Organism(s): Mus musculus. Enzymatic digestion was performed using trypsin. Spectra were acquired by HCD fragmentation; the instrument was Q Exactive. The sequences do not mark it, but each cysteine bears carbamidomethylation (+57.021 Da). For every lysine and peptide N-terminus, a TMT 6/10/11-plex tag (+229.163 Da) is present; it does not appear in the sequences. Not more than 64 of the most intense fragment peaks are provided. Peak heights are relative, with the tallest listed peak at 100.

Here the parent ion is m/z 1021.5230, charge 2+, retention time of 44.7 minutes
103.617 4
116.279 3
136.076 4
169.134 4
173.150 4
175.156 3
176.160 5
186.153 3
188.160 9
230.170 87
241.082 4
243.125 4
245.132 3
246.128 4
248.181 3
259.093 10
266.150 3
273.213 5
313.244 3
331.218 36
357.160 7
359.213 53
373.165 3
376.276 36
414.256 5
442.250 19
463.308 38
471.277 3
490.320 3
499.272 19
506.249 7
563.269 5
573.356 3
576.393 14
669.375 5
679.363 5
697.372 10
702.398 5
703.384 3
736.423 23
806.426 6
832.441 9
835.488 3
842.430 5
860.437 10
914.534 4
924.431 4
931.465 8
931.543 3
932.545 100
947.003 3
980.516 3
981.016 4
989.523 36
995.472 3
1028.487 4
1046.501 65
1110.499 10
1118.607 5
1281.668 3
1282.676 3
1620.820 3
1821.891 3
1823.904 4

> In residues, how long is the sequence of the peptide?
It contains 14 residues.

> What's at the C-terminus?
K, that is, lysine.

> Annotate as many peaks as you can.
932.545 y6, 230.170 intact tag, 1046.501 b8-CH4SO, 359.213 b1, 463.308 y2, 989.523 prec-CH4SO++, 376.276 y1, 331.218 a1, 736.423 y4, 442.250 b2-CH4SO, 499.272 b3-CH4SO, 576.393 y3, 860.437 b6-CH4SO, 697.372 b5-CH4SO, 1110.499 b8, 357.160 internal PVC, 506.249 b2, 1118.607 y8, 563.269 b3, 136.076 imm. Y, 924.431 b6, 914.534 y6-H2O, 835.488 y5, 1282.676 y9 iso1, 995.472 b7, 1281.668 y9

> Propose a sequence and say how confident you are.
EM[+15.9949]GPTYADPVCLSK (secure, 99%)

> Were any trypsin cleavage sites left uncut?
No missed cleavages.